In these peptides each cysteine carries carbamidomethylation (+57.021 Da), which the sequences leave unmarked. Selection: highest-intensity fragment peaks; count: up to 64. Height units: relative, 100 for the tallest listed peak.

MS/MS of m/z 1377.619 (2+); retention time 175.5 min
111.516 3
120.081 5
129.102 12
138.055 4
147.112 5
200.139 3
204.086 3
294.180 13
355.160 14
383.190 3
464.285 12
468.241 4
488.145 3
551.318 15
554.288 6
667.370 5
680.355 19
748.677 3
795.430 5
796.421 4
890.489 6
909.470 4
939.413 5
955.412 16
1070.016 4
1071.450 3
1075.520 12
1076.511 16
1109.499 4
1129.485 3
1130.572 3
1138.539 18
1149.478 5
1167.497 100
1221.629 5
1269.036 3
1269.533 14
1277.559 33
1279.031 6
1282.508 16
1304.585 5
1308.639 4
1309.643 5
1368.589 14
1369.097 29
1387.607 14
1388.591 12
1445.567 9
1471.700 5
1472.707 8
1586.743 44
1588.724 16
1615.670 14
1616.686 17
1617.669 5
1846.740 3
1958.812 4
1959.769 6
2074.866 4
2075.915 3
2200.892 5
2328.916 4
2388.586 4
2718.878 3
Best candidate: AKPEGALQNNDGLYDPDCDESGLFK via the M+1 peak
Certainty: 90%
PTMs: only the fixed ones | Explained intensity: 74% | Backbone bonds with an ion: 15 of 24 | Protein: Epithelial cell adhesion molecule (EPCAM, P16422) | Organism: Homo sapiens | Residues the ladder does not order: A1-K2, P3-A6, N10-D11, G12-L13, P16-D17, C18-D19, G22-L23
Fragment ions: 147.112 is y1; 294.180 is y2; 464.285 is y4; 551.318 is y5; 680.355 is y6; 955.412 is y8; 1167.497 is y10; 1282.508 is y11; 1445.567 is y12; 1615.670 is y14; 1958.812 is y17; 1277.559 is y23 2+; 200.139 is b2; 554.288 is b6; 667.370 is b7; 795.430 is b8; 909.470 is b9; 1138.539 is b11; 1308.639 is b13; 1471.700 is b14; 1586.743 is b15; 129.102 is y1-H2O; 1149.478 is y10-H2O; 1269.036 is y23-NH3 2+; 2328.916 is b22-H2O; 1368.589 is prec-NH3 2+; 355.160 is int PEGA; 468.241 is int PEGAL; 120.081 is immonium F; 1269.533 is y23-NH3 2+ 13C; 1309.643 is b13 13C; 1369.097 is prec-NH3 2+ 13C; 1472.707 is b14 13C; 1616.686 is y14 13C

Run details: organism=Homo sapiens. The sample: fraction: 09. Protein digestion was performed with trypsin. Ion dissociation was performed by HCD.